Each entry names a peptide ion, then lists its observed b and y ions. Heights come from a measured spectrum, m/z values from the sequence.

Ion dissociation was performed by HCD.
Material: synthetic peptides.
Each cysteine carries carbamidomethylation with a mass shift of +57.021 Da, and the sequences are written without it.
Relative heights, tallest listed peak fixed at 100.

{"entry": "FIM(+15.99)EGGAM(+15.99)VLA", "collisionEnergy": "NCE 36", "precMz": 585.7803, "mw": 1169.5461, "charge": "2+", "ms2": {"203.139": [32, "y2"], "261.160": [9, "b2"], "408.195": [16, "b3"], "537.238": [5, "b4"], "594.259": [6, "b5"], "651.281": [21, "b6"], "722.318": [100, "b7"], "869.353": [36, "b8"], "968.422": [3, "b9"]}}

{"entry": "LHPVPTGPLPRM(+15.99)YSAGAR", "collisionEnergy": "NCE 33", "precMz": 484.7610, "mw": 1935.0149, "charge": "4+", "ms2": {"175.119": [12, "y1"], "251.150": [69, "b2"], "272.666": [6, "b5^2+"], "303.178": [10, "y3"], "348.203": [7, "b3"], "374.215": [17, "y4"], "412.217": [4, "y11^3+"], "447.271": [52, "b4"], "461.247": [7, "y5"], "464.227": [1, "y8^2+"], "512.753": [100, "y9^2+"], "569.295": [14, "y10^2+"], "617.822": [26, "y11^2+"], "624.310": [4, "y6"], "645.372": [1, "b6"], "646.332": [23, "y12^2+"], "696.856": [10, "y13^2+"], "702.393": [30, "b7"], "745.383": [6, "y14^2+"]}}

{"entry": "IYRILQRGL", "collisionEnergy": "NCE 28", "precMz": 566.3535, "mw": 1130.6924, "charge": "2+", "ms2": {"132.102": [3, "y1"], "189.123": [3, "y2"], "277.155": [4, "b2"], "345.224": [3, "y3"], "428.280": [3, "y7^2+"], "433.256": [8, "b3"], "472.295": [22, "b7^2+"], "473.283": [6, "y4"], "500.806": [4, "b8^2+"], "509.811": [100, "y8^2+"], "546.340": [3, "b4"], "586.367": [11, "y5"], "659.424": [6, "b5"], "699.451": [16, "y6"], "787.482": [7, "b6"]}}

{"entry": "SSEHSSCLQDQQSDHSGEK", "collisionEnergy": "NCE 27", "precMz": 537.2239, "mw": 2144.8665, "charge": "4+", "ms2": {"147.113": [3, "y1"], "388.137": [16, "b7^2+"], "420.181": [10, "y11^3+"], "441.173": [4, "b4"], "444.679": [15, "b8^2+"], "457.876": [2, "y12^3+"], "508.226": [12, "y9^2+"], "508.709": [14, "b9^2+"], "565.739": [100, "y10^2+"], "615.237": [10, "b6"], "629.768": [65, "y11^2+"], "657.941": [11, "y17^3+"], "686.310": [30, "y12^2+"], "686.952": [18, "y18^3+"], "759.327": [12, "y7"], "775.268": [54, "b7"], "887.385": [11, "y8"], "888.352": [20, "b8"], "1016.410": [3, "b9"]}}

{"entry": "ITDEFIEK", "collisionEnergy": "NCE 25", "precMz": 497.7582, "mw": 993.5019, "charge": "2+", "ms2": {"147.113": [14, "y1"], "215.139": [42, "b2"], "276.155": [11, "y2"], "330.166": [2, "b3"], "389.239": [5, "y3"], "441.216": [4, "y7^2+"], "459.209": [2, "b4"], "536.308": [8, "y4"], "606.277": [5, "b5"], "665.350": [12, "y5"], "719.361": [1, "b6"], "780.377": [96, "y6"], "881.425": [100, "y7"]}}

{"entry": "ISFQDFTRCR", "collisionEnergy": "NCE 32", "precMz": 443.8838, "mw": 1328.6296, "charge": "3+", "ms2": {"175.119": [3, "y1"], "201.123": [4, "b2"], "335.150": [2, "y2"], "370.187": [21, "y5^2+"], "427.701": [4, "y6^2+"], "491.730": [9, "y7^2+"], "565.264": [37, "y8^2+"], "608.780": [100, "y9^2+"], "854.394": [1, "y6"]}}

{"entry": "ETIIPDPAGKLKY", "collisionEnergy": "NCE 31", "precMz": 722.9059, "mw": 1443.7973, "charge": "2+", "ms2": {"182.081": [8, "y1"], "231.098": [27, "b2"], "310.176": [6, "y2"], "344.182": [70, "b3"], "388.737": [8, "y7^2+"], "423.260": [2, "y3"], "457.266": [10, "b4"], "494.777": [22, "y9^2+"], "551.319": [9, "y10^2+"], "608.377": [6, "y5"], "776.466": [65, "y7"], "891.493": [6, "y8"], "988.546": [100, "y9"], "1101.630": [10, "y10"], "1135.636": [1, "b11"], "1214.714": [2, "y11"]}}

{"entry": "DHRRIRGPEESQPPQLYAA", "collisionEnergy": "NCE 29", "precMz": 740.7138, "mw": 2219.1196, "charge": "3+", "ms2": {"161.092": [25, "y2"], "324.155": [13, "y3"], "417.744": [4, "b6^2+"], "437.239": [4, "y4"], "559.302": [10, "b9^2+"], "623.824": [8, "b10^2+"], "662.351": [4, "y6"], "667.340": [6, "b11^2+"], "731.369": [100, "b12^2+"], "759.404": [19, "y7"], "771.881": [4, "y14^2+"], "779.895": [6, "b13^2+"], "828.423": [6, "y15^2+"], "892.451": [92, "b15^2+"], "948.993": [75, "b16^2+"], "1030.525": [15, "b17^2+"]}}

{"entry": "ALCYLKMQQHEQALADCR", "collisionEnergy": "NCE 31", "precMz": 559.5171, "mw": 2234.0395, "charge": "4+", "ms2": {"175.119": [6, "y1"], "185.128": [26, "b2"], "261.110": [2, "y4^2+"], "335.150": [100, "y2"], "345.159": [8, "b3"], "450.177": [17, "y3"], "508.222": [2, "b4"], "521.214": [43, "y4"], "538.921": [7, "y13^3+"], "550.251": [9, "y9^2+"], "576.615": [7, "y14^3+"], "621.307": [1, "b5"], "630.970": [18, "y15^3+"], "634.298": [21, "y5"], "637.313": [1, "b10^2+"], "678.310": [11, "y11^2+"], "684.313": [87, "y16^3+"], "701.834": [4, "b11^2+"], "705.335": [19, "y6"], "722.008": [7, "y17^3+"], "743.830": [27, "y12^2+"], "765.863": [14, "b12^2+"], "801.382": [13, "b13^2+"], "807.877": [33, "y13^2+"], "833.393": [20, "y7"], "857.924": [2, "b14^2+"], "864.419": [23, "y14^2+"], "945.951": [4, "y15^2+"], "962.436": [13, "y8"], "1099.495": [4, "y9"]}}

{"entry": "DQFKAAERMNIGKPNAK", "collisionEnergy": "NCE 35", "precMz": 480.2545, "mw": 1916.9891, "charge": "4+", "ms2": {"147.113": [24, "y1"], "215.126": [24, "y4^2+"], "218.150": [14, "y2"], "244.093": [54, "b2"], "307.685": [2, "y6^2+"], "332.193": [12, "y3"], "364.227": [2, "y7^2+"], "376.882": [1, "y10^3+"], "391.161": [6, "b3"], "419.896": [2, "y11^3+"], "429.246": [100, "y4"], "443.575": [5, "y12^3+"], "467.254": [17, "y13^3+"], "473.741": [2, "b8^2+"], "486.768": [1, "y9^2+"], "509.952": [23, "y14^3+"], "539.261": [3, "b9^2+"], "558.975": [26, "y15^3+"], "564.819": [2, "y10^2+"], "591.302": [3, "b16^3+"], "596.282": [30, "b10^2+"], "614.362": [16, "y6"], "629.340": [5, "y11^2+"], "652.824": [2, "b11^2+"], "664.859": [19, "y12^2+"], "681.335": [9, "b12^2+"], "700.377": [62, "y13^2+"], "745.383": [4, "b13^2+"], "764.425": [5, "y14^2+"], "972.530": [4, "y9"]}}